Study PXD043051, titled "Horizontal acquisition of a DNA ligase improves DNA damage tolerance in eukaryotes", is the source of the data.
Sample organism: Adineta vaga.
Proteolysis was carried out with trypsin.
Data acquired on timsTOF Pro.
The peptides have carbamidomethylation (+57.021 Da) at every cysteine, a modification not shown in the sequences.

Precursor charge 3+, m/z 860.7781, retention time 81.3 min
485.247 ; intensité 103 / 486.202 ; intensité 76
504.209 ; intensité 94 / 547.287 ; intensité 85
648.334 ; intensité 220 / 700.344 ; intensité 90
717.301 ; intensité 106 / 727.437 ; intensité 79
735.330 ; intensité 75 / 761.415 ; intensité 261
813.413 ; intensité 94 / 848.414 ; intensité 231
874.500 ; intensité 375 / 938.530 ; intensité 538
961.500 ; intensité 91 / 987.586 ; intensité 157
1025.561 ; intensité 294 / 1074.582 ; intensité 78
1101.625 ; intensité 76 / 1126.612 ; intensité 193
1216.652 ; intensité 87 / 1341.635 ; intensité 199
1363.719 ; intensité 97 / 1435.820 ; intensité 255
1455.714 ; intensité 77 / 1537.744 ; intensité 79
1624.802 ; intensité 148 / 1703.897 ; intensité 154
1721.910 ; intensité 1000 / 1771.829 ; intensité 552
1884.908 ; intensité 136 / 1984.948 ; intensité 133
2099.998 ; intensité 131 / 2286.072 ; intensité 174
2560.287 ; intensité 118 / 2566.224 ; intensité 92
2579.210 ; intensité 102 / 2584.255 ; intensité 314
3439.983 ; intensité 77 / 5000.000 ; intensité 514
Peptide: TWSEPTESNLPVLTSPNPIEQLK
Match probability: 90%
PTMs: none
Elemental formula: C115H182N28O39
Calculated mass: 2579.3119 Da
Precursor error: +0.2 ppm
Intensity explained: 25%
Protein: Beta-galactosidase (EDS130_LOCUS10806, A0A813XNJ2)
Neutral mass: 2579.312 Da
Order not shown by the fragments: T1-E4, P5-L10, P11-V12, P16-N17, P18-K23
Explained peaks: 727.437 -> y6, 938.530 -> y8 +PN, 1025.561 -> y9 +S, 1126.612 -> y10 +T, 1435.820 -> y13 +PVL, 504.209 -> b4, 1341.635 -> b12, 486.202 -> b4-H2O, 1537.744 -> b14-H2O, 1624.802 -> b15-H2O